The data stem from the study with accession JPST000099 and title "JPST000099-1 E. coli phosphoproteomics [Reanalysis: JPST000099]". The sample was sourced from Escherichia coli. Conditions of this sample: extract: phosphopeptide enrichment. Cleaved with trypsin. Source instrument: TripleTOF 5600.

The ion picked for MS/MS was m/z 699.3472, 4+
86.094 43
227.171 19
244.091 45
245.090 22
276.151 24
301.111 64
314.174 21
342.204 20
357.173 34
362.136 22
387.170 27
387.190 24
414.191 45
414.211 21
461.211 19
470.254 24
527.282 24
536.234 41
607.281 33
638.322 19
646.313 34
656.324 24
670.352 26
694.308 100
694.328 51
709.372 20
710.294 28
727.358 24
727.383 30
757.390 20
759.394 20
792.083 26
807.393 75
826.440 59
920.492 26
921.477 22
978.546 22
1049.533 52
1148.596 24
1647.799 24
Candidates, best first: {"[+57.0215]-DQIIEAVAAM[+15.9949]SVMDVVELISAMEEK": "40%", "[+57.0215]-DQIIEAVAAMSVM[+15.9949]DVVELISAMEEK": "35%"}
The doubt is over which residue is modified.
Observed mass: 2793.360 Da
Annotated peaks (first sequence): 694.308: y(6) | 807.393: y(7) | 301.111: b(2) | 826.440: b(7) | 1049.533: y(9) | 414.191: b(3) | 86.094: imm(L/I) | 536.234: y(4) | 607.281: y(5) | 920.492: y(8) | 276.151: y(2) | 727.358: b(6) | 387.190: y(3)-H2O | 527.282: b(4) | 656.324: b(5) | 1148.596: y(10) | 342.204: internal VEL | 638.322: b(5)-H2O